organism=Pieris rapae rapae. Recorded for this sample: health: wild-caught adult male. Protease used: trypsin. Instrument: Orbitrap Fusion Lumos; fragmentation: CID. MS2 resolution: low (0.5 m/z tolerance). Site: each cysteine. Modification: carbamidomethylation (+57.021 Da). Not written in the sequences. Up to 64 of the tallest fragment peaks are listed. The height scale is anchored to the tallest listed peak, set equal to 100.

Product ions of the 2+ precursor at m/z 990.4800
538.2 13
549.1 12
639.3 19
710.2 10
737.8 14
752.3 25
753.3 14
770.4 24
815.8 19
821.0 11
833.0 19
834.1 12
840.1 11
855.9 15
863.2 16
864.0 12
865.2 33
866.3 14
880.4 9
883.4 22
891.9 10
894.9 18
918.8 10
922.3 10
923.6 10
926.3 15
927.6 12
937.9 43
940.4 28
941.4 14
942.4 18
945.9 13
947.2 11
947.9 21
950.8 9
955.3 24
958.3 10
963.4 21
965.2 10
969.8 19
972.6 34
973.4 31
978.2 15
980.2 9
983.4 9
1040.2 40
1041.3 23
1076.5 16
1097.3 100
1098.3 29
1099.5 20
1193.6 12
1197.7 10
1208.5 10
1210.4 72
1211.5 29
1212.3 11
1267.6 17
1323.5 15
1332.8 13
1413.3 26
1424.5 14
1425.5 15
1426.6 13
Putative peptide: ATAAGAITIIGGGDTATCCAK
Confidence: 99%
Mods: only the fixed ones | Precursor error: +0.1 ppm | Cleavages seen: 7 of 20 | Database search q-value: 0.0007 | Measured neutral mass: 1978.945 Da | Residues the ladder does not order: A1-I7, D14-T15, A16-K21
Ion assignments: 710.2 -> y6+, 926.3 -> y8+, 1040.2 -> y10+, 1097.3 -> y11+, 549.1 -> y11++, 1210.4 -> y12+, 1323.5 -> y13+, 1424.5 -> y14+, 770.4 -> b9+, 883.4 -> b10+, 940.4 -> b11+, 752.3 -> b9-H2O+, 538.2 -> b7-H2O+ or y4+, 639.3 -> b8-H2O+ or y5+, 753.3 -> b9-H2O+ iso1, 941.4 -> b11+ iso1, 1041.3 -> y10+ iso1, 1098.3 -> y11+ iso1, 1211.5 -> y12+ iso1, 1425.5 -> y14+ iso1